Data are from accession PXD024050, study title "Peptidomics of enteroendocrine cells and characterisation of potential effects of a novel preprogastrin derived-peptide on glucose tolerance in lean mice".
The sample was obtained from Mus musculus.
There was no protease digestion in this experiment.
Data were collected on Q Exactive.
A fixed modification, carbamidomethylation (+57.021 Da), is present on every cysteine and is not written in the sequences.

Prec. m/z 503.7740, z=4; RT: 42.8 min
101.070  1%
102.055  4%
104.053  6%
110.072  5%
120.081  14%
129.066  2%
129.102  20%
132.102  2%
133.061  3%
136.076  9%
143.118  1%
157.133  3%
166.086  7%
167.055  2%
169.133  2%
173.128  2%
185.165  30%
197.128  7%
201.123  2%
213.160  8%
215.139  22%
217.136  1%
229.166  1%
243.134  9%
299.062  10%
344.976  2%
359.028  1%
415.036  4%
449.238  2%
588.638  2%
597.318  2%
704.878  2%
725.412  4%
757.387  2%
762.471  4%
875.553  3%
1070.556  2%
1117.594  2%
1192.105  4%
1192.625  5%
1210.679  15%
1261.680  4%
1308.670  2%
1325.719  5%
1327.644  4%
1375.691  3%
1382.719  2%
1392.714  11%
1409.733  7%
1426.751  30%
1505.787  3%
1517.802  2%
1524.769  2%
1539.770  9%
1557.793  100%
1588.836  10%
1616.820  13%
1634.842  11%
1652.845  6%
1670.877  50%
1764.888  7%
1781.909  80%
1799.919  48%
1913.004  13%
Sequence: VIEIMTDRGSGKKRGFAF
Estimated probability: 99%
Could also be: n/a
Modified residues: none | Formula: C89H146N26O25S | Error: -0.2 ppm | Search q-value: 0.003 | Observed mass: 2011.067 Da | Order not fixed by the main ion series: T6-D7, R8-K12, R14-A17
Fragment annotation: 102.055 -> imm E | 104.053 -> imm M | 120.081 -> imm F | 166.086 -> y(1) | 185.165 -> a(2) | 213.160 -> b(2) | 215.139 -> internal-IE-CO | 243.134 -> internal-IE | 597.318 -> y(5) | 704.878 -> y(13)-H2O²⁺ | 725.412 -> y(6) | 1210.679 -> y(11) | 1308.670 -> y(12)-NH3 | 1409.733 -> y(13)-NH3 | 1426.751 -> y(13) | 1539.770 -> y(14)-H2O | 1557.793 -> y(14) | 1670.877 -> y(15) | 1781.909 -> y(16)-H2O | 1799.919 -> y(16) | 1913.004 -> y(17)